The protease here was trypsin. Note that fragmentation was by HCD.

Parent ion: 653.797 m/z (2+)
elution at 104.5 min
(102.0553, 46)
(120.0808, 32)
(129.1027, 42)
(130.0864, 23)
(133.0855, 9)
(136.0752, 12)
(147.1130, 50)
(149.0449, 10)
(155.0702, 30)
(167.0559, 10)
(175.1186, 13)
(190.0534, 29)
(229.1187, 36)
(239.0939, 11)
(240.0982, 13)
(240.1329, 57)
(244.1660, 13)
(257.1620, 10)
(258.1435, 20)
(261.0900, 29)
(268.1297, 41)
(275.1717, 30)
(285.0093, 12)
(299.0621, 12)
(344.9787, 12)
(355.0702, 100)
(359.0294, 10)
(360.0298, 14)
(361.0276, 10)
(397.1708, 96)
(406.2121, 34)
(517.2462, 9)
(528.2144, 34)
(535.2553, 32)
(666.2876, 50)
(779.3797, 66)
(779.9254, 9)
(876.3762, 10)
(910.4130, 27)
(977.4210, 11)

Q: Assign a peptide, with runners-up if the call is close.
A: (pyro)-QGVEMLMEMQK (secure)

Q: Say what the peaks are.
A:
b4: 397.17
y6: 779.38
a3: 240.13
y1: 147.11
Imm-E: 102.06
y1-18: 129.10
b3: 268.13
internal VE: 229.12
y3: 406.21
b5: 528.21
y4: 535.26
y2: 275.17
internal EM: 261.09
y7: 910.41
y1-17: 130.09
y2-17: 258.14
y2-18: 257.16
y4-18: 517.25

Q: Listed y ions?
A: y1, y2, y3, y4, y6 and y7.

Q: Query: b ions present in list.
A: b3, b4 and b5.